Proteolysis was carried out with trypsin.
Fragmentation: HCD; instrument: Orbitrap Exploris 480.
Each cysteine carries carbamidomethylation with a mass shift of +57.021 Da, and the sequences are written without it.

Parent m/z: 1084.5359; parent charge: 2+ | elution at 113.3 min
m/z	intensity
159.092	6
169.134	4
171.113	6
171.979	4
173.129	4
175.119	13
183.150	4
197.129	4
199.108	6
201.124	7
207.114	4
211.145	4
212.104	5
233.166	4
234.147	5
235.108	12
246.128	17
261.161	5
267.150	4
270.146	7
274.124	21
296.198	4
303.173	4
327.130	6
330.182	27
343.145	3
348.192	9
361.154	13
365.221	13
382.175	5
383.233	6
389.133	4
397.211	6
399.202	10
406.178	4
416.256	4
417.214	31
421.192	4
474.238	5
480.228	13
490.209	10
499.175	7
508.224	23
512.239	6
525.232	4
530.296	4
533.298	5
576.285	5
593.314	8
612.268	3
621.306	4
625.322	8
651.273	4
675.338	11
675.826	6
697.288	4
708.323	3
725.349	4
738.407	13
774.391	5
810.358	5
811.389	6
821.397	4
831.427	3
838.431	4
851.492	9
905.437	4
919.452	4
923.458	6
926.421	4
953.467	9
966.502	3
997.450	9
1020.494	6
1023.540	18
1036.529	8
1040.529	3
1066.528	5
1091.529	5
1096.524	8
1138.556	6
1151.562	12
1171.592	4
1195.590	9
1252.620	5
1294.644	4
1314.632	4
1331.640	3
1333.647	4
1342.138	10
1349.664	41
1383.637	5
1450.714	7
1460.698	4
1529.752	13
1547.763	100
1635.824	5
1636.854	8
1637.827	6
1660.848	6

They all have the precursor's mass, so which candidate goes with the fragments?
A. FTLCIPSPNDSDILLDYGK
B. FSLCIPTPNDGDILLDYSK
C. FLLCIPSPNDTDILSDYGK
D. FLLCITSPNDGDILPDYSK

FSLCIPTPNDGDILLDYSK (B).

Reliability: high
Ion assignments:
234.147: y2
397.211: y3
512.239: y4
625.322: y5
738.407: y6
851.492: y7
1023.540: y9
1138.556: y10
1252.620: y11
1349.664: y12
675.338: y12 2+
1450.714: y13
1547.763: y14
774.391: y14 2+
1660.848: y15
235.108: b2
348.192: b3
508.224: b4
621.306: b5
1331.640: y12-H2O
1529.752: y14-H2O
330.182: b3-H2O
490.209: b4-H2O
207.114: a2
480.228: a4
593.314: a5
171.113: PT-CO internal
173.129: SL-CO internal
183.150: IP-CO internal
199.108: PT internal
201.124: SL internal
211.145: IP internal
212.104: PN internal
246.128: LC-CO internal
274.124: LC internal
327.130: PND internal
343.145: SLC-H2O internal
361.154: SLC internal
474.238: SLCI internal
525.232: PTPND internal
612.268: PNDGDI internal